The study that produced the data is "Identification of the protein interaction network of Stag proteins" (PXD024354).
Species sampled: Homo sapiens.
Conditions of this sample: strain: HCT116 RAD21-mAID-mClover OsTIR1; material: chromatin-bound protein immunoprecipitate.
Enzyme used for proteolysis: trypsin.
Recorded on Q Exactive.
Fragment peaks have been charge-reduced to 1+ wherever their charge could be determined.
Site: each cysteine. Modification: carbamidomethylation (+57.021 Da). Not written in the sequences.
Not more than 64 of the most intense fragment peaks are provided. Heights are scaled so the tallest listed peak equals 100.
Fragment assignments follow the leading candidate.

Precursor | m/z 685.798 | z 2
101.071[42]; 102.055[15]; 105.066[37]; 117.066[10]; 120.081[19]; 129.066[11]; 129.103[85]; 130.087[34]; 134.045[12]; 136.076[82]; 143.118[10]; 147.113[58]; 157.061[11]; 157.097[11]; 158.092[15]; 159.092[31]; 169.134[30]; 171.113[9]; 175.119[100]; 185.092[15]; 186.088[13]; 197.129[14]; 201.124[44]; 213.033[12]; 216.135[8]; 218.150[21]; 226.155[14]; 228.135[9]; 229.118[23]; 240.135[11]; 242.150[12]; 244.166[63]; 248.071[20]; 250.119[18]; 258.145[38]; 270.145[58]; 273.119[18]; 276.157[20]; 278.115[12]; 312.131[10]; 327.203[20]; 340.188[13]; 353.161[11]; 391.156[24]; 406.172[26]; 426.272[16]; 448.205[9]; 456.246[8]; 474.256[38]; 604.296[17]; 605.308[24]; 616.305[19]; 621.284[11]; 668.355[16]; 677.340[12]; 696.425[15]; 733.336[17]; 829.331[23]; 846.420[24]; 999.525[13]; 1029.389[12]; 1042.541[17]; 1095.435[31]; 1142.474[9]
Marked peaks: 101.071 = Imm-Q | 102.055 = Imm-E | 129.103 = y1-H2O | 130.087 = y1-NH3 | 147.113 = y1 | 201.124 = a2 | 229.118 = b2 | 258.145 = y2-H2O | 276.157 = y2 | 1029.389 = y8 | 1095.435 = b9 | 1142.474 = y9
Leading candidate: DLIQDQNMDEK + a sodium ion in place of a proton (+21.982 Da) (site open) (confidence 0.40)